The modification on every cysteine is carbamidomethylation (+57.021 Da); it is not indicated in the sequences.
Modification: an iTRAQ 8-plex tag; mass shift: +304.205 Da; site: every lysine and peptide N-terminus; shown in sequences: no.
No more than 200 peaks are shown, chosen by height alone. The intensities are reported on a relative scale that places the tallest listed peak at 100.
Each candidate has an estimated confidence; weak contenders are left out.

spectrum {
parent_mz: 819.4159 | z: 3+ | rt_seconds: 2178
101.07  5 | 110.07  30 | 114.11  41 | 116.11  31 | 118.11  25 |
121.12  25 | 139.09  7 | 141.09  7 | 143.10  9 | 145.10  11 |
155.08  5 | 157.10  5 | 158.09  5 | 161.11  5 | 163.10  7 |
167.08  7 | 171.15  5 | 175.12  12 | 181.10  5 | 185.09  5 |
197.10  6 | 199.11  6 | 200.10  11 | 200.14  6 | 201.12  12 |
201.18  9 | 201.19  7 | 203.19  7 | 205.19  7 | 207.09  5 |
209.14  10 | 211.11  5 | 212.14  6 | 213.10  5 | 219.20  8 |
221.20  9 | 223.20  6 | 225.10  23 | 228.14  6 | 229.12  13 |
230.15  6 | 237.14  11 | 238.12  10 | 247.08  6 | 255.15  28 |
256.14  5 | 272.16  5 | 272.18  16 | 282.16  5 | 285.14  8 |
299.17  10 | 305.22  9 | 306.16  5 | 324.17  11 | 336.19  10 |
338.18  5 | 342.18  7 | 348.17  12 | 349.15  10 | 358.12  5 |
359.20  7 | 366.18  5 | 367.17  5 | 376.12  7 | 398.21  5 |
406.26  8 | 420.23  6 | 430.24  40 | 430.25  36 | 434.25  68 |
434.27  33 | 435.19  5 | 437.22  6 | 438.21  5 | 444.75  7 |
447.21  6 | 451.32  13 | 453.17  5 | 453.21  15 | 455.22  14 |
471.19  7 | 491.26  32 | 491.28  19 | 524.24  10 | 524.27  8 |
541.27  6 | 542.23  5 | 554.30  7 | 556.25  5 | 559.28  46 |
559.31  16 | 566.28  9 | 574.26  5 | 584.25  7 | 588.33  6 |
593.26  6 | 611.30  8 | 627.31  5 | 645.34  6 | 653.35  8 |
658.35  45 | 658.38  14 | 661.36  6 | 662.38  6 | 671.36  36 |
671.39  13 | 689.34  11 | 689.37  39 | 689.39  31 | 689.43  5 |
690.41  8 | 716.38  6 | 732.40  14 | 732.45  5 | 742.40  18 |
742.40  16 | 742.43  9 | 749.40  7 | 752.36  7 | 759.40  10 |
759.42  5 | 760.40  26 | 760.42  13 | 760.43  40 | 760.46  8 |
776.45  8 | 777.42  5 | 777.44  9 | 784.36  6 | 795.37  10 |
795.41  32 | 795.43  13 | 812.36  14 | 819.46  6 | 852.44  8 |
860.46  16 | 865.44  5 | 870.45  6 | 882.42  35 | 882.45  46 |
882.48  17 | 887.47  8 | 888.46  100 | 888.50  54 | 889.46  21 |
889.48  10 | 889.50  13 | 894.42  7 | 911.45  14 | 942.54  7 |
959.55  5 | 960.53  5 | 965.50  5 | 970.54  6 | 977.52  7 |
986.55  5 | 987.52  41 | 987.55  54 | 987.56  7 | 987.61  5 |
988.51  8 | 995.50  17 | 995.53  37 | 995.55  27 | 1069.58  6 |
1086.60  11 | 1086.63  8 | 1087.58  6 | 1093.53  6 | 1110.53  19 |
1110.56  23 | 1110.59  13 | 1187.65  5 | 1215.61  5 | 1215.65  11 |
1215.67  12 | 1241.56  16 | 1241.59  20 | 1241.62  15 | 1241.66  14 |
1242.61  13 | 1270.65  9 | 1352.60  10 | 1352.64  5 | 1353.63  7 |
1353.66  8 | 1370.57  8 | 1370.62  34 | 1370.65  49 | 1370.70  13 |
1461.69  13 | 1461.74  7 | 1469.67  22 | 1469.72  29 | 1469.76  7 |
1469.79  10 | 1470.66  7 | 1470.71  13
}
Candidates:
  EGPTAQVVEMDISHVEASPR | 99%
PTMs: only the fixed ones | Molecular formula: C97[13C]7H170N29[15N]O36S | Mass error: -2.5 ppm | Explained intensity: 43% | Bond coverage: 17 of 19 | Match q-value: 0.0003 | Taxon: Felis catus
Peak identities:
101.07 immonium Q
110.07 immonium H
114.11 reporter ion
116.11 reporter ion
118.11 reporter ion
121.12 reporter ion
158.09 y1-NH3
181.10 PT-H2O internal
199.11 PT internal
200.10 AQ internal
201.12 IS internal
211.11 VE-H2O internal
228.14 QV internal
229.12 VE internal
237.14 HV internal
255.15 y2-NH3
299.17 AQV internal
306.16 SHV-H2O internal
324.17 SHV internal
338.18 ISH internal
342.18 y3-NH3
359.20 y3
376.12 EMD internal
398.21 y7++
406.26 a1
430.24 y4
434.25 b1
437.22 HVEA internal
491.28 b2
541.27 y5-H2O
559.28 y5
588.33 b3
658.35 y6
671.36 b4-H2O
689.37 b4
742.40 b5-H2O
760.42 b5
795.41 y7
870.45 b6-H2O
882.45 y8
888.46 b6
889.46 b6 isotope
977.52 y9-H2O
987.55 b7
995.53 y9
1069.58 b8-NH3
1086.60 b8
1093.53 y10-NH3
1110.56 y10
1187.65 a9
1215.65 b9
1241.59 y11
1352.60 y12-H2O
1353.63 y12-NH3
1370.65 y12
1461.69 b11
1469.72 y13

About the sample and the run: Origin (species): Felis catus. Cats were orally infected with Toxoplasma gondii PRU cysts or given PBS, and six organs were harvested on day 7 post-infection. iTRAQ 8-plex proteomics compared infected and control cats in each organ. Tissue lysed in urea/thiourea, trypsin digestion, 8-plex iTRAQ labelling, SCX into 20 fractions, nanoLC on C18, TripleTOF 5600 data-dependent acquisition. Protein digestion was performed with trypsin. Acquisition was done on TripleTOF 5600.